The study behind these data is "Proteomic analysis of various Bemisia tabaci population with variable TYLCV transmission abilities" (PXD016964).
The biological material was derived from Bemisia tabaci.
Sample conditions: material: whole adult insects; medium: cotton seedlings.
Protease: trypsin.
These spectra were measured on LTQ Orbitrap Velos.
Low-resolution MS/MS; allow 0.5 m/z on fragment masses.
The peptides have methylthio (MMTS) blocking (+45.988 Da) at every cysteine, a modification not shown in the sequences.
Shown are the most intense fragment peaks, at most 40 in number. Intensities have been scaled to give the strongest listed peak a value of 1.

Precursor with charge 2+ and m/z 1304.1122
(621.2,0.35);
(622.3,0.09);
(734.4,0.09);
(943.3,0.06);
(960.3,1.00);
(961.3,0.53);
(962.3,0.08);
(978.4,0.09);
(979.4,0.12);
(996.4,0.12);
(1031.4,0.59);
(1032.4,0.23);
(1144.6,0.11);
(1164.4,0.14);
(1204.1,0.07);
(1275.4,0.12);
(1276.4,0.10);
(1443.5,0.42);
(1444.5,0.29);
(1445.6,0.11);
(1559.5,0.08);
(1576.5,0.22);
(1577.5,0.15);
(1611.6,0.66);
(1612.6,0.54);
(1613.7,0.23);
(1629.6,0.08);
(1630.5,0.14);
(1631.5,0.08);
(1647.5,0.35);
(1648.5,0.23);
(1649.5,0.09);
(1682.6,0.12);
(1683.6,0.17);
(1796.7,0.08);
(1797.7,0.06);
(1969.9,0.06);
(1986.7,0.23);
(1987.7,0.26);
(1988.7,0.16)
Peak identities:
621.2: y5
734.4: y6 +I
960.3: y8 +PE
1031.4: y9 +A
1144.6: y10 +I
1275.4: y11 +M
1443.5: y13 +PA
1611.6: y15 +PA
1682.6: y16 +A
1796.7: y17 +N
1204.1: y23(2+)
996.4: b10
1164.4: b12 +PA
1576.5: b16
1647.5: b17 +A
1986.7: b20 +PEI
943.3: y8-NH3
978.4: b10-H2O
979.4: b10-NH3
1559.5: b16-NH3
1629.6: b17-H2O
1630.5: b17-NH3
1969.9: b20-NH3
622.3: y5 isotope
961.3: y8 isotope
1032.4: y9 isotope
1276.4: y11 isotope
1444.5: y13 isotope
1577.5: b16 isotope
1612.6: y15 isotope
1631.5: b17-NH3 isotope
1648.5: b17 isotope
1797.7: y17 isotope
1987.7: b20 isotope
Candidate: SLGSGYDMNAPAPAMIAPEIPEYGR
Chance of being right: 0.90
PTMs: none; Calculated mass: 2606.2145 Da; Intensity explained: 90%; Backbone bonds with an ion: 11 of 24; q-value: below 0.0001; Source protein: Uncharacterized protein (BEMITA_LOCUS10393, A0A9P0F720); Taxon: Bemisia tabaci